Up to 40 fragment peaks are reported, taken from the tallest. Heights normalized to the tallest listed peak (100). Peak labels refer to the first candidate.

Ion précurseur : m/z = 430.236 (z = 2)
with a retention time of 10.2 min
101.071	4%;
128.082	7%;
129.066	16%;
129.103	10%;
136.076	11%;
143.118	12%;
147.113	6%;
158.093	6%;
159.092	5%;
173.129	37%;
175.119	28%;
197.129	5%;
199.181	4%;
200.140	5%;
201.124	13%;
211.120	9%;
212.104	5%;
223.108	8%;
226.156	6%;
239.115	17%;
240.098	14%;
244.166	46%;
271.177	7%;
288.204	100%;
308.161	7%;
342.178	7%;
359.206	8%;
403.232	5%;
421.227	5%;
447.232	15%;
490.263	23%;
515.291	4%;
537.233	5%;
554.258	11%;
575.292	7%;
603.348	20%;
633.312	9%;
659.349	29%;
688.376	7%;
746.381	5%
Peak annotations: a1 = 101.071 | y1-NH3 = 158.093 | internal IS-CO = 173.129 | y1 = 175.119 | internal IS = 201.124 | b2-H2O = 239.115 | b2-NH3 = 240.098 | y2-NH3 = 271.177 | y2 = 288.204 | y3 = 403.232 | prec-H2O++ = 421.227 | y4 = 490.263 | b5-H2O = 554.258 | y5 = 603.348
Top candidate: QQISDIR
Match probability: 0.99
Monoisotopic mass: 858.4559 Da
Cleavages seen: 5 of 6
Residues the ladder does not order: none

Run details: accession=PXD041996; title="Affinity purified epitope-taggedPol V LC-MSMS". The sample derives from Arabidopsis thaliana. Sample conditions: strain: T87 cell line; material: cultured cells; genotype: stably expressing 3xFLAG-10xHis-NRPE1 and GFP; extract: anti-FLAG affinity purified Pol V complex; medium: JPL3 medium. Proteolytic enzyme: trypsin. The spectra come from Q Exactive, and fragmentation was by HCD.